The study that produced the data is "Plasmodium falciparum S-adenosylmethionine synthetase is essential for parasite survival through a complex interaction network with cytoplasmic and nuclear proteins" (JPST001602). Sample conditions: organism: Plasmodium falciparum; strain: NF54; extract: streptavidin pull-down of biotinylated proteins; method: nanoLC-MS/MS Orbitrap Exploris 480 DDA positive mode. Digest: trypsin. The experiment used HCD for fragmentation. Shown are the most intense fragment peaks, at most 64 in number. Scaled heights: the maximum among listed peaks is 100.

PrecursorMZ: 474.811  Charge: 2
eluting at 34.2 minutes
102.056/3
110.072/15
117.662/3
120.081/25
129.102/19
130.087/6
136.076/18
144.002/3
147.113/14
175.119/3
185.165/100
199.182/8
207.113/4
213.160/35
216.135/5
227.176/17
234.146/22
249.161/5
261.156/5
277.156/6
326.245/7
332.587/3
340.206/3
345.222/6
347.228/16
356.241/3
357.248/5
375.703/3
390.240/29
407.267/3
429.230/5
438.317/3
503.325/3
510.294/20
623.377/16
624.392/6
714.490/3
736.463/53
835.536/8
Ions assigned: y1 147.11, y2 234.15, y3 347.23, y4 510.29, y5 623.38, y6 736.46, y7 835.54, b2 213.16, b3 326.25, y1-H2O 129.10, y1-NH3 130.09, y2-H2O 216.14, a2 185.17, internal-LL-CO 199.18, internal-LL 227.18, internal-LY-CO 249.16, internal-LY 277.16, internal-LLY 390.24, internal-LLYI 503.33, imm. Y 136.08
Interpretation: LVLLYISK
Confidence: 99%
Also possible: nothing close
Elemental formula: C47H81N9O11 | Calculated mass: 947.6056 Da | Bond coverage: 7 of 7 | Observed mass: 947.607 Da